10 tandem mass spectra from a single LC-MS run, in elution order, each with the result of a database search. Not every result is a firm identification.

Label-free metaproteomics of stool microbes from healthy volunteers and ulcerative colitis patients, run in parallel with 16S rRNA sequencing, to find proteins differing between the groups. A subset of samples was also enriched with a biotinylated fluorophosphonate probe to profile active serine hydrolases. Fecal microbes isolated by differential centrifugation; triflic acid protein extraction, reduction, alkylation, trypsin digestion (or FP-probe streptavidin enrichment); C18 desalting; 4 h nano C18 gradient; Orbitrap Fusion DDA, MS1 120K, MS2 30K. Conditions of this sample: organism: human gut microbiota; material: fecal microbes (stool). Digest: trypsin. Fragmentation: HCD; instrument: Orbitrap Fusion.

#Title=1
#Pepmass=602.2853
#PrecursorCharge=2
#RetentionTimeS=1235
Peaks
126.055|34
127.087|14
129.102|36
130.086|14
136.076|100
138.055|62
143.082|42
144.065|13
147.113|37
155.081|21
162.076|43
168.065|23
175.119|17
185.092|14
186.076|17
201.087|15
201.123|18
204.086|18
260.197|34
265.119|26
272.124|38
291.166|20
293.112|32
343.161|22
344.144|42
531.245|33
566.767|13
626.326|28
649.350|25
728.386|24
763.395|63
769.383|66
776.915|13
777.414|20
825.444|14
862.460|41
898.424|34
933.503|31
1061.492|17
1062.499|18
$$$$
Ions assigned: 136.076 = imm Y, 769.383 = y7, 143.082 = b2, 344.144 = int EE(+14.02)A, 147.113 = y1, 129.102 = y1-H2O, 898.424 = y8, 531.245 = y9 2+, 626.326 = y6, 201.123 = y2-NH3, 1062.499 = y9 M+1, 1061.492 = y9, 130.086 = y1-NH3, 566.767 = y10 2+
Candidates:
1. AAYEE(+14.02)AEHAAK, 90%
Calculated monoisotopic mass: 1202.5568 Da | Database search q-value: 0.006

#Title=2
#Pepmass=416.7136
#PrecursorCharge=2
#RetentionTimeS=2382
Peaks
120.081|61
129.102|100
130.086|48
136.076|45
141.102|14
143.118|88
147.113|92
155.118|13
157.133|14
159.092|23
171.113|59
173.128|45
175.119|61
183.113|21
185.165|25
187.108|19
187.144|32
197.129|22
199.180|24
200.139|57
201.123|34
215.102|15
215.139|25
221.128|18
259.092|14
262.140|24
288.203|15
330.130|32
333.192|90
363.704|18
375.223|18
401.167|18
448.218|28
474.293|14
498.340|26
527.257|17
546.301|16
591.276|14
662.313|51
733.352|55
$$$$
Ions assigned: 129.102 = y1-H2O, 147.113 = y1, 333.192 = y2, 143.118 = a2, 171.113 = b2, 733.352 = y6, 662.313 = y5, 130.086 = y1-NH3, 330.130 = int AE(+14.02)D, 448.218 = y3, 159.092 = imm W, 401.167 = int AAE(+14.02)D, 591.276 = y4
Candidates:
1. VAAE(+14.02)DWK, 85%
2. anything else, 15%
Calculated monoisotopic mass: 831.4127 Da | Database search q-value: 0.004

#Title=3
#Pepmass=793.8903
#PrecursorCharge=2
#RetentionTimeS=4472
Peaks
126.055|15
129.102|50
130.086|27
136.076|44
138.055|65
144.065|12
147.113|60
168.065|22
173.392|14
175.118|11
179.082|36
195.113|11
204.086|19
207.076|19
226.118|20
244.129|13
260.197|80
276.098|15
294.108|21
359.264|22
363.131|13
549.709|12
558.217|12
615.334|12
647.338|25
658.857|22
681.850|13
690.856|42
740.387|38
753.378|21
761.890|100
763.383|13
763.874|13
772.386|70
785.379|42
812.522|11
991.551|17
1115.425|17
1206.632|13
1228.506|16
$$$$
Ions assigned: 761.890 = prec-CH4SO 2+, 260.197 = y2, 147.113 = y1, 129.102 = y1-H2O, 136.076 = imm Y, 785.379 = prec-NH3 2+, 690.856 = y12 2+, 179.082 = a1, 130.086 = y1-NH3, 647.338 = y11 2+, 359.264 = y3, 658.857 = y12-CH4SO 2+, 294.108 = b2, 207.076 = b1, 991.551 = y8, 1115.425 = b9, 1228.506 = b10, 276.098 = b2-H2O, 1206.632 = y10, 363.131 = b3-H2O, 244.129 = int DK, 681.850 = y12-H2O 2+, 549.709 = b9-NH3 2+, 558.217 = b9 2+, 812.522 = y7-CH4SO
Candidates:
1. (+43.01)-YSSNTDKEM(+15.99)IVLK, 90%
Calculated monoisotopic mass: 1585.7658 Da | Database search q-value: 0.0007

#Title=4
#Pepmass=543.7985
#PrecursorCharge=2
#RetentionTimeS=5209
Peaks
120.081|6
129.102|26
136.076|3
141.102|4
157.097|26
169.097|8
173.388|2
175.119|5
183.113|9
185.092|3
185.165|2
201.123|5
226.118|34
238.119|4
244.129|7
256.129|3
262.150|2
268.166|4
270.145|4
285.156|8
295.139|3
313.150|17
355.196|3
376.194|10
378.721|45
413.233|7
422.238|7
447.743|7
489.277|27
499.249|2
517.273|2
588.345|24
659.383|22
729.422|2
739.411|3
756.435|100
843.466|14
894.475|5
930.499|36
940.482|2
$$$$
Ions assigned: 756.435 = y7, 378.721 = y7 2+, 930.499 = y9, 226.118 = b2-H2O, 489.277 = y4, 157.097 = b1, 129.102 = a1, 588.345 = y5, 659.383 = y6, 313.150 = b3-H2O, 843.466 = y8, 376.194 = y3, 169.097 = int PA, 244.129 = b2, 422.238 = y8 2+, 413.233 = y8-H2O 2+, 175.119 = y1, 894.475 = b9-H2O, 238.119 = int SPA-H2O, 268.166 = int PAV, 141.102 = int PA-CO, 256.129 = int SPA, 355.196 = int SPAV, 739.411 = y7-NH3, 185.092 = int SP, 499.249 = b5, 262.150 = y2
Candidates:
1. (+43.01)-LSSPAVINSR, 90%
Calculated monoisotopic mass: 1085.5829 Da | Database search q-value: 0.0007

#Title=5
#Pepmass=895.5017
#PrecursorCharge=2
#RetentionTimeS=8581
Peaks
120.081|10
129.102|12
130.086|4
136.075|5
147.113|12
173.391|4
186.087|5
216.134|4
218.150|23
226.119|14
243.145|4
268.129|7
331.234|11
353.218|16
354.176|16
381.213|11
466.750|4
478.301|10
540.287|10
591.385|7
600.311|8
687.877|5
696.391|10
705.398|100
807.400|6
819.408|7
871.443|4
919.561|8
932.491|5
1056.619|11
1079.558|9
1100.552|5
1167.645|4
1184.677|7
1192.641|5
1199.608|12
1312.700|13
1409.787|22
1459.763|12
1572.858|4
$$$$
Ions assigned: 705.398 = y12 2+, 218.150 = y2, 1409.787 = y12, 353.218 = a4, 354.176 = int PQQ, 226.119 = int PQ, 1312.700 = b12, 147.113 = y1, 1199.608 = b11, 129.102 = y1-H2O, 1459.763 = b13, 1056.619 = y9, 331.234 = y3, 381.213 = b4, 120.081 = imm F, 478.301 = y4, 696.391 = y12-H2O 2+, 919.561 = y8, 600.311 = b11 2+, 1184.677 = y10, 591.385 = y5, 268.129 = b3, 1100.552 = b10, 1572.858 = b14, 130.086 = y1-NH3, 871.443 = b8, 1167.645 = y10-NH3
Candidates:
1. IN(-17.03)GIPQQHTQVLFIAK, 70%
2. anything else, 30%

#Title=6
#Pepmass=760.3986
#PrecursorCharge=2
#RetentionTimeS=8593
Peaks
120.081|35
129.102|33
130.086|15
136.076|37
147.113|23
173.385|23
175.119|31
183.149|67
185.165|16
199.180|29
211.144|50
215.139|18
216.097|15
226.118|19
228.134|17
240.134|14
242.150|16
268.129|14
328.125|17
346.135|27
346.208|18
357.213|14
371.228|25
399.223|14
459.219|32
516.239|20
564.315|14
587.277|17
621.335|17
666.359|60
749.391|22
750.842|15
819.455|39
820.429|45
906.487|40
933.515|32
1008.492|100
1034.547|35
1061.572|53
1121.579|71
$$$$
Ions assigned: 1061.572 = y11, 820.429 = y8, 120.081 = imm F, 129.102 = y1-H2O, 459.219 = b4, 933.515 = y9, 346.135 = b3, 147.113 = y1, 749.391 = y7, 516.239 = b5, 346.208 = y4, 587.277 = b6, 621.335 = y6, 328.125 = b3-H2O, 242.150 = int LGA, 130.086 = y1-NH3
Candidates:
1. (+43.01)-STNLGAIAQFQAAGK, 85%
2. anything else, 15%
Calculated monoisotopic mass: 1518.7791 Da | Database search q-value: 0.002

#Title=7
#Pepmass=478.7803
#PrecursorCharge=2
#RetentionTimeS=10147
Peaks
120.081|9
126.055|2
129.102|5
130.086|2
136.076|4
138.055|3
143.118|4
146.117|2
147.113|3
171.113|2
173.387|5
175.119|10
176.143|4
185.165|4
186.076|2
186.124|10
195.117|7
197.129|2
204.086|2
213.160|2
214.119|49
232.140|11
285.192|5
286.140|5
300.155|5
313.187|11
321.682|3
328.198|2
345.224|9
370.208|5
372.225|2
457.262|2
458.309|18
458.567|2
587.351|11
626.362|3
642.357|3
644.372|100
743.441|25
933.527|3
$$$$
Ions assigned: 644.372 = y6, 214.119 = b2, 743.441 = y7, 458.309 = y4, 313.187 = b3, 232.140 = y2, 587.351 = y5, 186.124 = a2, 175.119 = y1, 345.224 = y3, 285.192 = a3, 300.155 = int GEI, 286.140 = int VGE, 370.208 = b4, 185.165 = int LV-CO, 143.118 = int IG-CO, 626.362 = y6-H2O, 372.225 = y7 2+, 171.113 = int IG, 213.160 = int LV, 328.198 = y3-NH3
Candidates:
1. (+43.01)-GLVGEIIGR, 85%
2. anything else, 15%
Calculated monoisotopic mass: 955.5451 Da | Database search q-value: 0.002

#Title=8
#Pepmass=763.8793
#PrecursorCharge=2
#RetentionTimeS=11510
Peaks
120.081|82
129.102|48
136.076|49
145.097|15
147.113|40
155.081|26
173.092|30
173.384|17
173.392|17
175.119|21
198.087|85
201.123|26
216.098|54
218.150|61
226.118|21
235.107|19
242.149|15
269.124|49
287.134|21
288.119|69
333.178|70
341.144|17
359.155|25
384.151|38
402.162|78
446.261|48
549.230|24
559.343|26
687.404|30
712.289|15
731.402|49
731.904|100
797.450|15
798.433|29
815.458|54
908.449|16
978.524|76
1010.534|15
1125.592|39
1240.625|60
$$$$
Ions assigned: 198.087 = b2-H2O, 120.081 = imm F, 402.162 = b4, 978.524 = y8, 333.178 = y3, 288.119 = int TAD, 218.150 = y2, 1240.625 = y10, 216.098 = b2, 815.458 = y7, 269.124 = b3-H2O, 136.076 = imm Y, 446.261 = y4, 129.102 = y1-H2O, 147.113 = y1, 1125.592 = y9, 384.151 = b4-H2O, 173.092 = int TA, 687.404 = y6, 798.433 = y7-NH3, 155.081 = int TA-H2O, 559.343 = y5, 201.123 = y2-NH3, 549.230 = b5, 287.134 = b3, 145.097 = int TA-CO, 797.450 = y7-H2O, 712.289 = b6, 242.149 = int QL
Candidates:
1. (+43.01)-ATADFYQQLLDAK, 90%
Calculated monoisotopic mass: 1525.7413 Da | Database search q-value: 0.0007

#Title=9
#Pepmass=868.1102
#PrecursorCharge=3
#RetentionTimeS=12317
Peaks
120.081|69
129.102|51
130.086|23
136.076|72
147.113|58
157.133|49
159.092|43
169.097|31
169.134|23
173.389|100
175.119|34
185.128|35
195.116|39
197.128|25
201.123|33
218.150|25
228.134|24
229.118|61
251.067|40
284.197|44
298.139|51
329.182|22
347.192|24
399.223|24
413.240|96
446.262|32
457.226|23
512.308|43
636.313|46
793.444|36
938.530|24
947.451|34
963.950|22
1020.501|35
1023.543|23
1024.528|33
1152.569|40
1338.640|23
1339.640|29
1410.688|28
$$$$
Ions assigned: 413.240 = b4, 120.081 = imm F, 229.118 = int VE, 147.113 = y1, 298.139 = int PAE, 129.102 = y1-H2O, 157.133 = a2, 284.197 = b3, 159.092 = imm W, 512.308 = b5, 1152.569 = y10, 793.444 = y7, 185.128 = b2, 201.123 = y2-NH3, 446.262 = y4, 169.097 = int PA, 1339.640 = y12 M+1, 218.150 = y2, 197.128 = int VP, 347.192 = y3, 1338.640 = y12, 1023.543 = y9, 169.134 = int VP-CO, 130.086 = y1-NH3, 329.182 = y3-H2O
Candidates:
1. AIVEVPVPAEWADAETESLFVEAK picked at isotope +2, 99%
Calculated monoisotopic mass: 2599.3058 Da | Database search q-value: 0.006

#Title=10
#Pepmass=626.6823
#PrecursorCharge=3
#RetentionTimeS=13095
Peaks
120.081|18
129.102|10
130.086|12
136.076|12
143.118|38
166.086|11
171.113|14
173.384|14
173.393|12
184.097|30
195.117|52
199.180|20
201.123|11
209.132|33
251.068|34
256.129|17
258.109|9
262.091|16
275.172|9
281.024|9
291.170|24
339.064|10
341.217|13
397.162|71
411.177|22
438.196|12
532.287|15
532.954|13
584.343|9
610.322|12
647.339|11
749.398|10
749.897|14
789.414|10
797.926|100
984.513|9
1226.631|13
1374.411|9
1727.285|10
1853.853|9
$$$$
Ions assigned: 797.926 = y14 2+, 143.118 = a2, 120.081 = imm F, 256.129 = int PGT, 532.287 = y14 3+, 749.897 = y13 2+ M+1, 171.113 = b2, 1226.631 = y10, 130.086 = y1-NH3, 749.398 = y13 2+, 789.414 = y14-NH3 2+, 129.102 = y1-H2O, 275.172 = y2, 984.513 = y8
Candidates:
1. GIIPGTILEFLEGQLQK, carrying a sodium ion in place of a proton (+21.982 Da) at an undetermined site, 40%
2. anything else, 60%